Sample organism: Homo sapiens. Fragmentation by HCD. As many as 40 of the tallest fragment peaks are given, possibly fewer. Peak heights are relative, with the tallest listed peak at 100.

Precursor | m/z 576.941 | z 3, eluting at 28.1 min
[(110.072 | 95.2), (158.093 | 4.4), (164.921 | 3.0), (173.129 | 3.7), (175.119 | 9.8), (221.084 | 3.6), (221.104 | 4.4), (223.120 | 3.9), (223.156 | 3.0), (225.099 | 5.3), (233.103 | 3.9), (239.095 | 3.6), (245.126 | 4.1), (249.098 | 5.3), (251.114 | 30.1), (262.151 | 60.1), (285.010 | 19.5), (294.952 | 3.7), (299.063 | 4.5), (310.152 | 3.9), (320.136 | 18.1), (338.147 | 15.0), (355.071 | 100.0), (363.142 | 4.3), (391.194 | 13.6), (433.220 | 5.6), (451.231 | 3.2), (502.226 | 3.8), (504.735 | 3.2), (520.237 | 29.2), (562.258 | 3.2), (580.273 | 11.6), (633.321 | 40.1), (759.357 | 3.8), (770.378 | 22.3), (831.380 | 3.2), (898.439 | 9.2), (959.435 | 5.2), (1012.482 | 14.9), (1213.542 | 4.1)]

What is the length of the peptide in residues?
14 residues.

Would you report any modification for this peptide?
Yes, specifically acetylation on the N-terminus.

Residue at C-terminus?
R = arginine.

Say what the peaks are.
H immonium 110.072, y1-NH3+ 158.093, y1+ 175.119, a2+ 223.120, int HS 225.099, b2-H2O+ 233.103, y2-NH3+ 245.126, b2+ 251.114, y2+ 262.151, a3+ 310.152, b3-H2O+ 320.136, b3+ 338.147, y3+ 391.194, b4-H2O+ 433.220, b4+ 451.231, y4-H2O+ 502.226, y4+ 520.237, b5-H2O+ 562.258, b5+ 580.273, y5+ 633.321, y6+ 770.378, b7+ 831.380, y7+ 898.439, b8+ 959.435, y8+ 1012.482

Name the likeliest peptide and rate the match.
[+42.0106]-AHSIEHNQHIEESR
Assignment confidence: almost certain, 99%

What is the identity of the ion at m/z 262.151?
m/z 262.151: y2+, the last 2 residues (SR), charge 1+.